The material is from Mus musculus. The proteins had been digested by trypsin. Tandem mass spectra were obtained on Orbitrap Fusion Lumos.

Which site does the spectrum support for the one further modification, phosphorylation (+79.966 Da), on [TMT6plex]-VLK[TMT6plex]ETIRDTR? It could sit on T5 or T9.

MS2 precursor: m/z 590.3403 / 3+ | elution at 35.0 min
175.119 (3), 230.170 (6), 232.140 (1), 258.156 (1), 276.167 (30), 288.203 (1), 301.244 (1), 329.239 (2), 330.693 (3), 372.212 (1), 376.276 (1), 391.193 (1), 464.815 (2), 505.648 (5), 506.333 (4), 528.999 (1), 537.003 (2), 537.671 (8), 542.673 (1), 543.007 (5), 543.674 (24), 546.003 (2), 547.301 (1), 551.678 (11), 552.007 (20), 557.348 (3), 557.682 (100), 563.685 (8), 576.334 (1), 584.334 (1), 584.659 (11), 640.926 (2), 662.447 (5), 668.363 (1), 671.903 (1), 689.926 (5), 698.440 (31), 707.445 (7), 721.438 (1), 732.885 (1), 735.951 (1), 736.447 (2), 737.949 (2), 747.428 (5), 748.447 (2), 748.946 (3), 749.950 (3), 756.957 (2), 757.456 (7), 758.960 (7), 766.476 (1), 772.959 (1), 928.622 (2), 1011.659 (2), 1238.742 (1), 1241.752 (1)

The residue carrying it is T5: [TMT6plex]-VLK[TMT6plex]ET[Phospho]IRDTR. Placement on T5 fits y2 at 276.167, y5^2+ at 330.693 and b8^2+ at 747.428; placement on T9 does not.

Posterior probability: 99%
Ion assignments:
ion	m/z
y1	175.119
y2	276.167
y3	391.193
y5^2+	330.693
b1	329.239
b4	928.622
b4^2+	464.815
b8^2+	747.428
y2-18	258.156
y6-98^2+	372.212
y9-98^2+	671.903
b5-98	1011.659
b5-98^2+	506.333
b7-98^2+	640.926
b8-98^2+	698.440
a1	301.244
prec-98^3+	557.682
prec-18^3+	584.334
intact tag	230.170